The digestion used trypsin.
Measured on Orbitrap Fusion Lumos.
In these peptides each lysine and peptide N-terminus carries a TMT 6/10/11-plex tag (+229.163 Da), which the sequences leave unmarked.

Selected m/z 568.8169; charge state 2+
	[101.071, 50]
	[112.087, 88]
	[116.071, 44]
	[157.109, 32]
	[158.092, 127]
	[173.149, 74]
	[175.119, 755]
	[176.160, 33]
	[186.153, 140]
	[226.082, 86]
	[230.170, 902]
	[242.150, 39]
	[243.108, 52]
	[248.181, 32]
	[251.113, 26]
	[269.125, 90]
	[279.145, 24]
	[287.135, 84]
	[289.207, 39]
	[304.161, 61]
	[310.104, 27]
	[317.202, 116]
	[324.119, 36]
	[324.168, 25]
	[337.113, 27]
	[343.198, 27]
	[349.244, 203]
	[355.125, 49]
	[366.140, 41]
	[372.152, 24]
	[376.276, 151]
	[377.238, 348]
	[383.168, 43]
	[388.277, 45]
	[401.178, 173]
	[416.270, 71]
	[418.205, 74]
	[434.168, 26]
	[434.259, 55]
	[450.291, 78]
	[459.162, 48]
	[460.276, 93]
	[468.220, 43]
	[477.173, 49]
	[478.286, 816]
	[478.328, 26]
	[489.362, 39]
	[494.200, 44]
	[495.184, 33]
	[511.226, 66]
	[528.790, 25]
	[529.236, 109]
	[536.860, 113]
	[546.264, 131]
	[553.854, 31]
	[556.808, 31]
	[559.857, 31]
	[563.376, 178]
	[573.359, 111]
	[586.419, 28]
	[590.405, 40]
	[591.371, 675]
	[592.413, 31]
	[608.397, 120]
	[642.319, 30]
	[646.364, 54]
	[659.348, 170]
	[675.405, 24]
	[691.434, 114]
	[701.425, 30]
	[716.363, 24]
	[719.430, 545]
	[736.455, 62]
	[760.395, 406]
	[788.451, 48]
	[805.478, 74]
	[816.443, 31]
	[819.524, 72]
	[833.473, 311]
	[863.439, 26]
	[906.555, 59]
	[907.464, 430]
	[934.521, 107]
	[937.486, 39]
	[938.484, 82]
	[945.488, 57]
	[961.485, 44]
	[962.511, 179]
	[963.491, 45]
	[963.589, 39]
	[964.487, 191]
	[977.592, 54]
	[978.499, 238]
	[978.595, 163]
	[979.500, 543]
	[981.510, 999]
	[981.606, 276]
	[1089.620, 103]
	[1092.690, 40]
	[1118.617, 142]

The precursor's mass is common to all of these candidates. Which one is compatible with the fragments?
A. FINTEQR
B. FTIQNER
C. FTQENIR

(B)
The matched b and y ions number 4 for A, 12 for B and 6 for C.

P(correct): 99%
Labelled peaks: 101.071 = imm(Q), 112.087 = imm(R-NH3), 157.109 = y1-H2O, 158.092 = y1-NH3, 175.119 = y1, 230.170 = tag ion, 242.150 = int. IQ, 243.108 = int. QN, 287.135 = y2-NH3, 304.161 = y2, 343.198 = int. TIQ, 349.244 = a1, 372.152 = int. QNE, 377.238 = b1, 401.178 = y3-NH3, 418.205 = y3, 450.291 = a2, 460.276 = b2-H2O, 478.286 = b2, 529.236 = y4-NH3, 546.264 = y4, 563.376 = a3, 573.359 = b3-H2O, 591.371 = b3, 642.319 = y5-NH3, 659.348 = y5, 691.434 = a4, 701.425 = b4-H2O, 719.430 = b4, 760.395 = y6, 805.478 = a5, 816.443 = b5-NH3, 833.473 = b5, 934.521 = a6, 945.488 = b6-NH3, 962.511 = b6